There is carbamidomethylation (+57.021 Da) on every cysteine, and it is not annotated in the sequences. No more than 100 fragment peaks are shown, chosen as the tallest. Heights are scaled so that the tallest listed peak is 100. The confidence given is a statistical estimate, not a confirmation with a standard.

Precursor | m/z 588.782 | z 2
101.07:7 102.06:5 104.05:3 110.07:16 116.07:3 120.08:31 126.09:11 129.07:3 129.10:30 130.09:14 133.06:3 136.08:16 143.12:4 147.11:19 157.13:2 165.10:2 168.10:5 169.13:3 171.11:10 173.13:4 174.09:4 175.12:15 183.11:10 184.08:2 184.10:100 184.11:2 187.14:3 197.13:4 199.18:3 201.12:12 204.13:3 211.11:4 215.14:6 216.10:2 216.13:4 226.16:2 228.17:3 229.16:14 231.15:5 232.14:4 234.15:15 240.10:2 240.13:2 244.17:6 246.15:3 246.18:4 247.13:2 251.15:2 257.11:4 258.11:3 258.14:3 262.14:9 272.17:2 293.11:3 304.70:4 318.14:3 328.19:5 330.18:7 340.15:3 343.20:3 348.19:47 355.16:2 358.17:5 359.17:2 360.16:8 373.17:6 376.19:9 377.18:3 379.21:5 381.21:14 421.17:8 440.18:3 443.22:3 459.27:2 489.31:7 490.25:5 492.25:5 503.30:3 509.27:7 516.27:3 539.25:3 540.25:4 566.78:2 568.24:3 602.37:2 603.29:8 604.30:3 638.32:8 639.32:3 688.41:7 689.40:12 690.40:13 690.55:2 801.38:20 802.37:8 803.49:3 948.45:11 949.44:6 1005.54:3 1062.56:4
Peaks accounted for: y1+ at 147.11, y2+ at 234.15, y3+ at 381.21, y4+ at 509.27, y5+ at 638.32, y6+ at 801.38, y7+ at 948.45, b2+ at 376.19, b3+ at 539.25, y1-H2O+ at 129.10, y1-NH3+ at 130.09, y2-H2O+ at 216.13, y4-NH3+ at 492.25, b2-H2O+ at 358.17, a1+ at 201.12, a2+ at 348.19, internal YEQ at 421.17, internal FYE at 440.18, internal FYEQ at 568.24, Q immonium at 101.07, E immonium at 102.06, F immonium at 120.08, Y immonium at 136.08
Possible sequences:
  K[Succinyl]FYEQFSK | 0.99
Modifications: succinylation on K1 | Elemental formula: C56H77N11O17 | Share of listed intensity explained: 39% | Cleavages seen: 7 of 7 | From protein: Heat shock protein HSP 90-alpha (Hsp90aa1, P07901) | Residues: 437-444 | Organism: Mus musculus | Precursor neutral mass: 1175.549 Da

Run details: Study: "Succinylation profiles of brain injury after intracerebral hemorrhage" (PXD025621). Species: Mus musculus. The study asks how lysine succinylation of brain proteins changes after intracerebral hemorrhage in mice. Hemorrhage was induced by collagenase injection into the left striatum, with saline-injected sham controls. Brain tissue was taken 3 days later for label-free quantitative succinylproteomics, with three biological replicates per group. Sample details: strain: C57BL/6; material: brain tissue; treatment: sham (saline injection); time: 3 days after surgery; extract: succinyllysine-enriched peptides. Peptides were produced with trypsin as the protease. Instrument: Q Exactive HF; fragmentation: HCD.